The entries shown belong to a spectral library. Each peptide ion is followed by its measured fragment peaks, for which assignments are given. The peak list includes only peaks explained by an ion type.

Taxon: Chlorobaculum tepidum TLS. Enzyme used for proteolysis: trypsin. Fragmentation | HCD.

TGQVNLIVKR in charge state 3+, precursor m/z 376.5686
258.1864, 6 [y4++]; 269.1245, 8 [b3-H2O];
286.1871, 23 [y2-NH3]; 287.1354, 12 [b3];
303.2139, 28 [y2]; 327.2016, 9 [int. VNL];
341.2189, 13 [int. NLI]; 385.2551, 10 [y3-NH3];
402.2827, 100 [y3]; 515.3666, 86 [y4];
628.4509, 41 [y5]; 725.4649, 24 [y6-NH3];
742.4933, 87 [y6]; 841.5618, 34 [y7]
P(correct): 0.99

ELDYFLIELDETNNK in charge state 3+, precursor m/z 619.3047
215.1386, 43 [a2]; 225.1230, 25 [b2-H2O];
243.1339, 40 [b2]; 261.1573, 27 [y2];
340.1492, 21 [b3-H2O]; 358.1613, 14 [b3];
375.1993, 20 [y3]; 426.1650, 25 [int. DYF];
476.2453, 37 [y4]; 503.2145, 27 [b4-H2O];
587.2772, 13 [y5-H2O]; 605.2878, 30 [y5];
650.2811, 32 [b5-H2O]; 668.2932, 15 [b5];
720.3161, 100 [y6]; 781.3753, 26 [b6];
833.3997, 42 [y7]; 962.4435, 40 [y8]
P(correct): 0.99